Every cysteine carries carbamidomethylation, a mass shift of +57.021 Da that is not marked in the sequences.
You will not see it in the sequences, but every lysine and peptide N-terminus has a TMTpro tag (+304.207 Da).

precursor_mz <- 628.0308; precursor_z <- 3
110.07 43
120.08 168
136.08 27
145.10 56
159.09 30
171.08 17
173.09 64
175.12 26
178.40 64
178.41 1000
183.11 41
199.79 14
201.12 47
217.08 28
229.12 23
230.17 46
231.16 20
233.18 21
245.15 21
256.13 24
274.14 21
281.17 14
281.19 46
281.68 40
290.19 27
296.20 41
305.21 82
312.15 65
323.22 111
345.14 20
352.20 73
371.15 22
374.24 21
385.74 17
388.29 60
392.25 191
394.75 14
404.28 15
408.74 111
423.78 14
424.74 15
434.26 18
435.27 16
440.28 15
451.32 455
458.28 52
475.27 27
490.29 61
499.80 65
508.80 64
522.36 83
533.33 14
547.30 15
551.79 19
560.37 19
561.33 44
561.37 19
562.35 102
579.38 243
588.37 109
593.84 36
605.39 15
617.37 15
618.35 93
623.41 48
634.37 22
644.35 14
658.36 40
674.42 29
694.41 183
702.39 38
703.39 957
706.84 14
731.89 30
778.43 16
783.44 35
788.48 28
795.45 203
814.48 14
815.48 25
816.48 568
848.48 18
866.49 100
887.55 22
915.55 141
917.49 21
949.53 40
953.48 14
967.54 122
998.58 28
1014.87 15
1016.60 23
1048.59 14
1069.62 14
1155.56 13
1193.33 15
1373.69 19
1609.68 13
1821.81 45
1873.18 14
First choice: SPVDLVTATDQK
ID confidence: 99%
Could also be: none
Modified residues: only the fixed ones | Chemical formula: C70[13C]14H142N16[15N]4O27 | Share of listed intensity explained: 57% | Bond coverage: 10 of 11 | Protein match: Inositol monophosphatase 1 (IMPA1, P29218) | Residues: 38-49 | Taxon: Homo sapiens | Stretches of unproven order: P2-V3
Peak identities:
b4	703.39
b5	816.48
y1	451.32
y2	579.38
y4	795.45
b1	392.25
y3	694.41
b6	915.55
y6	967.54
b3	588.37
y2-NH3	562.35
y5	866.49
cleaved tag	305.21
int. PVD	312.15
int. TA	173.09
int. TA-CO	145.10
int. VT	201.12
int. VT-H2O	183.11
y2-NH3 2+	281.68
y6-H2O	949.53
a5	788.48
int. TD	217.08
b7-H2O	998.58
y6-H2O 2+	475.27
y2 2+	290.19
int. TAT-H2O	256.13
int. DL	229.12
b7	1016.60
a6	887.55
int. TAT	274.14
int. TDQ	345.14
a3	560.37
y2-H2O	561.37
y5-H2O	848.48
y4-NH3	778.43
y5-H2O 2+	424.74
b8-H2O	1069.62
y7-H2O	1048.59

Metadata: Sample species: Homo sapiens. Experimental condition: strain: HCT116; material: cell lysate; extract: soluble fraction after 48-58 °C heat gradient; multiplexed treatments: water control, O-acetyl-ADP-ribose, ADP-ribose, nicotinamide, NAD, AMP (1 mM each). The proteins were cleaved with trypsin. Instrument: Orbitrap Fusion Lumos (fragmentation by HCD).